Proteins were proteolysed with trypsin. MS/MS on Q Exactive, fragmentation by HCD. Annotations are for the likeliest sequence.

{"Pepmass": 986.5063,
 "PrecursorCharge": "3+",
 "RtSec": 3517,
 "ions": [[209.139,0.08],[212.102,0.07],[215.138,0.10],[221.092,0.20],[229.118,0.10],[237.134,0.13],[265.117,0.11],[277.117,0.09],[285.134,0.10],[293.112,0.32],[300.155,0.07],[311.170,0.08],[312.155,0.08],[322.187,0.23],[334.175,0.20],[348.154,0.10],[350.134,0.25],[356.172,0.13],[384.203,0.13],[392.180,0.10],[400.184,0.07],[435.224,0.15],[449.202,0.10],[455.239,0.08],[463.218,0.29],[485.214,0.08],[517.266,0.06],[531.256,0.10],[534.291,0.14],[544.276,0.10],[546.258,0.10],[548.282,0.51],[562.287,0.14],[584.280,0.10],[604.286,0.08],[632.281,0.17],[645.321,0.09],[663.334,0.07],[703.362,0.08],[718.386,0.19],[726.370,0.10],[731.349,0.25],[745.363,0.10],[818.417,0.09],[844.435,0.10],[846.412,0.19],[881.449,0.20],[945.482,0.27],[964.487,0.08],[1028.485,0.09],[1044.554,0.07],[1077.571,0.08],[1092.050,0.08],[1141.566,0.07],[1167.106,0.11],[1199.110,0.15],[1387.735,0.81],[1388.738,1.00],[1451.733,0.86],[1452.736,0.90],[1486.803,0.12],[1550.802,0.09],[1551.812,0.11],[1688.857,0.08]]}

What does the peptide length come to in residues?
Residue count: 26.

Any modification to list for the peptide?
Yes. To be listed: oxidation on M19.

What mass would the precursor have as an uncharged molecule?
2956.497 Da, from (m/z − 1.00728) × 3.

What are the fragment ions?
m/z 322.187: y2
m/z 548.282: y4
m/z 718.386: y6
m/z 881.449: y7
m/z 1028.485: y8
m/z 1141.566: y9
m/z 1451.733: y13
m/z 726.370: y13++
m/z 1550.802: y14
m/z 844.435: y15++
m/z 334.175: b3
m/z 463.218: b4
m/z 562.287: b5
m/z 663.334: b6
m/z 531.256: y4-NH3
m/z 964.487: y8-CH4SO
m/z 1077.571: y9-CH4SO
m/z 1387.735: y13-CH4SO
m/z 1486.803: y14-CH4SO
m/z 544.276: b5-H2O
m/z 645.321: b6-H2O
m/z 435.224: a4
m/z 534.291: a5
m/z 212.102: int. PGG
m/z 311.170: int. VPGG
m/z 348.154: int. FEA
m/z 350.134: int. GYE
m/z 356.172: int. AFH
m/z 384.203: int. FHV
m/z 392.180: int. YEV
m/z 449.202: int. GYEV
m/z 455.239: int. AFHV
m/z 485.214: int. EAFH
m/z 1388.738: y13-CH4SO isotope
m/z 1452.736: y13 isotope
m/z 1551.812: y14 isotope

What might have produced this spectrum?
  LGYEVTIFEAFHVPGGVLM[Oxidation]YGIPEFR (prob. 99%)